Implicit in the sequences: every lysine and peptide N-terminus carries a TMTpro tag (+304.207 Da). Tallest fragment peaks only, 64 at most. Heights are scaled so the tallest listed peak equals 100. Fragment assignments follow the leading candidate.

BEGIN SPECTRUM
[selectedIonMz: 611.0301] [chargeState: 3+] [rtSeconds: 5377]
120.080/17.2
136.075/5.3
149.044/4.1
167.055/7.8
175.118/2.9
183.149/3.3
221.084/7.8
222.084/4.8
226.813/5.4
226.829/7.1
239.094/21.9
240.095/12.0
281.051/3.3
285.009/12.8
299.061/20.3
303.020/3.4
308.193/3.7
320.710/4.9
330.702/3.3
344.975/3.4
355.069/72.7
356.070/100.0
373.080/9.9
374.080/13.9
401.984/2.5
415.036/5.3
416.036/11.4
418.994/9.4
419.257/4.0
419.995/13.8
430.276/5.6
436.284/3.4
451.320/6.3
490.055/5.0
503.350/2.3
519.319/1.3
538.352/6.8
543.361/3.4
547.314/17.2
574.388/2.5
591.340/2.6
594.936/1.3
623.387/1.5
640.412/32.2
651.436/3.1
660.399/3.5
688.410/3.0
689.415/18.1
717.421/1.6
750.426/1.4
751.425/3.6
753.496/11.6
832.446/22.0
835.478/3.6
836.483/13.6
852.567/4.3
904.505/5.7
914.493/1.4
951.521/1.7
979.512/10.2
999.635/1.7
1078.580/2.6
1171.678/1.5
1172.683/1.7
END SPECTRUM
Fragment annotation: y1 +R = 175.118, y4 +AAI = 430.276, y5 +I = 543.361, y6 +P = 640.412, y6²⁺ = 320.710, y7 +L = 753.496, y8 +V = 852.567, y9 +F = 999.635, y11 +GD = 1171.678, b1 +N = 419.257, b2 +Q = 547.314, b3 +L = 660.399, b4 +G = 717.421, b5 +D = 832.446, b6 +F = 979.512, b7 +V = 1078.580, y6-NH3 = 623.387, a2 = 519.319, a6 = 951.521, immonium F = 120.080, y11 iso1 = 1172.683
Top hit: NQLGDFVLPIAAIR
Probability correct: 0.99
Lower-ranked matches: nothing close
Modified residues: only the fixed ones
Elemental formula: C78[13C]7H140N20[15N]2O22
Calculated mass: 1830.0688 Da
Matched intensity: 25%
Bonds covered: 11 of 13
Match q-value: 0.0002
From protein: AMP nucleosidase (amn, Q6MNL5)
Taxon: Bdellovibrio bacteriovorus
Residues whose order the peaks leave open: A11-I13

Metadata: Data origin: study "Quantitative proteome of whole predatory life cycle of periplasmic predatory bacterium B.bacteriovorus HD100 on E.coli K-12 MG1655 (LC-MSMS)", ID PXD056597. Sample: Bdellovibrio bacteriovorus HD100. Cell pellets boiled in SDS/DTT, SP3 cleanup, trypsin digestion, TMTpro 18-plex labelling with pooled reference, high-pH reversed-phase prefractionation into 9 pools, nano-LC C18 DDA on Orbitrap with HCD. The protease here was trypsin. Spectrometer: Orbitrap Fusion Lumos.